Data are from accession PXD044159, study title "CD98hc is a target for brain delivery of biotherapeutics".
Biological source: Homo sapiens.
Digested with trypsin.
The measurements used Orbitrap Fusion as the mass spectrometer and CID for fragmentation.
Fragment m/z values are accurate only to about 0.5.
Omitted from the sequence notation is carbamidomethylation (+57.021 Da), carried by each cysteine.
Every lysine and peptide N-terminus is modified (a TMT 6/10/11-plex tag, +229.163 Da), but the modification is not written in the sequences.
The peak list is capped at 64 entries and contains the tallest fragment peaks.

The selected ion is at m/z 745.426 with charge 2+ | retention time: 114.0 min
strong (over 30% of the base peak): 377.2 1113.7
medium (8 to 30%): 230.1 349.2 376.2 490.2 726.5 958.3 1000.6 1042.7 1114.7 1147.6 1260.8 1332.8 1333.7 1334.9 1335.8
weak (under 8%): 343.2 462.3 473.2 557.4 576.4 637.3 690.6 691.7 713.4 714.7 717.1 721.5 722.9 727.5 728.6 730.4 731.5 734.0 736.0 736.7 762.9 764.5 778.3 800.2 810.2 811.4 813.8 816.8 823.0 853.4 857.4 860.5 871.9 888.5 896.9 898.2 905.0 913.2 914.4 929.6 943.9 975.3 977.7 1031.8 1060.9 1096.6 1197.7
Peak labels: y1 +K 376.2; y3 +SL 576.4; y4 +N 690.6; y5 +Y 853.4; y7 +PY 1113.7; y7²⁺ 557.4; b1 +F 377.2; b3 +PY 637.3; b4 +Y 800.2; a1 349.2
ID: FPYYNSLK
ID confidence: secure
PTMs: only the fixed ones | Calculated monoisotopic mass: 1488.8382 Da | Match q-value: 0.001 | Species: Homo sapiens | Order not fixed by the main ion series: P2-Y3, S6-L7